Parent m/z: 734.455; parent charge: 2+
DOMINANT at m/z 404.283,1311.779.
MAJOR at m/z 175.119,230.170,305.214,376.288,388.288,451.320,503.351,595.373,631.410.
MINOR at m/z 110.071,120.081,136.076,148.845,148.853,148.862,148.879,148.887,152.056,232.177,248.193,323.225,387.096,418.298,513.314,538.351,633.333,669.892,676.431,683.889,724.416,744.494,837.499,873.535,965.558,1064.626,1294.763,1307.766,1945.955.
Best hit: (tmtpro)-VVQLEGSK(tmtpro) 0.99
Protein match: 6-phosphogluconate dehydrogenase, decarboxylating (Pgd, Q9DCD0) | Species: Mus musculus | Neutral mass: 1466.895 Da
Labelled peaks:
m/z 305.21: intact tag
m/z 376.29: a1
m/z 404.28: b1
m/z 451.32: y1
m/z 503.35: b2
m/z 538.35: y2
m/z 595.37: y3
m/z 631.41: b3
m/z 724.42: y4
m/z 744.49: b4
m/z 837.50: y5
m/z 873.54: b5
m/z 965.56: y6
m/z 1064.63: y7

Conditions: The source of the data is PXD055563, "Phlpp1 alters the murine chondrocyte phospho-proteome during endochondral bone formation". Sample from Mus musculus. Conditions of this sample: material: chondrocytes; extract: phosphopeptide enriched (Fe-NTA); fraction: 10. The protein sample was treated with trypsin for digestion. Source instrument: Orbitrap Fusion Lumos.